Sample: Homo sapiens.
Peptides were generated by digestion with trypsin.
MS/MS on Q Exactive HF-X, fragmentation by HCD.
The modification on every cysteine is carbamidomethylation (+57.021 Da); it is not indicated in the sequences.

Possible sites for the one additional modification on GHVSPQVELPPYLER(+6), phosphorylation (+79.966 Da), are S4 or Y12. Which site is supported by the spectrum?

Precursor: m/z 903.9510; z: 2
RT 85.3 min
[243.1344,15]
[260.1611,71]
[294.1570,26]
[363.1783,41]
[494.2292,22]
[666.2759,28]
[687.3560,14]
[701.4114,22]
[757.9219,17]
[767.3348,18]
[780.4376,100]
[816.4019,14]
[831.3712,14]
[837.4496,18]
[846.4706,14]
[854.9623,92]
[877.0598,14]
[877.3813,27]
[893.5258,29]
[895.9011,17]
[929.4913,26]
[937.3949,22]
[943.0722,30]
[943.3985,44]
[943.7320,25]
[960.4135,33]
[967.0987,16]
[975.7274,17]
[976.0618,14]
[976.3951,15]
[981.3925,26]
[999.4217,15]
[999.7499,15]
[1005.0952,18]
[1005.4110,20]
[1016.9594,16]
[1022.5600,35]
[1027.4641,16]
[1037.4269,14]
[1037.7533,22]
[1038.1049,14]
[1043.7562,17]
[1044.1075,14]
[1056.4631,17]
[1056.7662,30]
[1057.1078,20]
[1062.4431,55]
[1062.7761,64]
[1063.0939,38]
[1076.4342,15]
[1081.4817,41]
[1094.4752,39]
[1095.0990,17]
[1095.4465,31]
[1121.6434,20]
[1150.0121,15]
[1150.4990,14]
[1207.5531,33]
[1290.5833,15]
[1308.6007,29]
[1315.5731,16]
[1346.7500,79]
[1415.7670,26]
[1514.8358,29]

The observation of y6 at 780.4376, y8 at 1022.5600 and y11 at 1346.7500 is consistent with S4 and inconsistent with Y12. Modified at S4: GHVS(ph)PQVELPPYLER(+6).

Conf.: 0.99
Labelled peaks: y6 (780.44), y7 (893.53), y8 (1022.56), y9 (1121.64), y11 (1346.75), b3 (294.16), b9 (1027.46), y12-H3PO4 (1415.77), y13-H3PO4 (1514.84), y13-H3PO4²⁺ (757.92), b4-H3PO4 (363.18), b7-H3PO4 (687.36), b7-H2O (767.33), b8-H3PO4 (816.40), b9-H3PO4 (929.49), precursor-H3PO4²⁺ (854.96)